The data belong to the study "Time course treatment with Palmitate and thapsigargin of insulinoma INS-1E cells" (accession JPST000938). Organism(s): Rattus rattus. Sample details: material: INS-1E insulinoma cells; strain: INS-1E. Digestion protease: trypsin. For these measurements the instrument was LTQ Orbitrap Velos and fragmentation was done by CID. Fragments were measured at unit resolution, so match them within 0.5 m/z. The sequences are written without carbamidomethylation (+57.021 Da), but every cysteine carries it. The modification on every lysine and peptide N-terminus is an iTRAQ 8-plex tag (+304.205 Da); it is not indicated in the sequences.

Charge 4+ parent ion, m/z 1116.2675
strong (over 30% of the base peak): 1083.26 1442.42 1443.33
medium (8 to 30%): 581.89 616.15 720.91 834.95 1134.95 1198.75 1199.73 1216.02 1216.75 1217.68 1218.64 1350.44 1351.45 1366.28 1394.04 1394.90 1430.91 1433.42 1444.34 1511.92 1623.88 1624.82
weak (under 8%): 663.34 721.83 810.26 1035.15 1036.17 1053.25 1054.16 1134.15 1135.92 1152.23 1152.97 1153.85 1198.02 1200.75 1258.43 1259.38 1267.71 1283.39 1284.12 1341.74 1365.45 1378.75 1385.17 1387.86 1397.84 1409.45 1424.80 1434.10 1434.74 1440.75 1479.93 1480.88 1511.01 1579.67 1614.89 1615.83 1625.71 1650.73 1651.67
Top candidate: SAAEM[Oxidation]YGSVPEHPSPSPLLSSSFDLDYDFQRDYYDR [0.90]
PTMs: oxidation on M5 | Chemical formula: C191[13C]7H285N48[15N]O67S | Monoisotopic mass: 4461.0326 Da | Bond coverage: 11 of 35 | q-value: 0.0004 | Protein match: Heterogeneous nuclear ribonucleoprotein C, isoform CRA_a (Hnrnpc, A6KEG3) | Position in protein: 100-135
Peak assignments:
  616.15 y4
  581.89 y8++
  720.91 y10++
  834.95 y12++
  1152.97 y18++
  1350.44 y22++
  1394.04 y23++
  1623.88 y27++
  1083.26 y27+++
  663.34 b4
  810.26 b5
  1579.67 b12
  1397.84 b24++
  1511.92 b26++
  1651.67 y12-NH3
  1442.42 y24++ or b11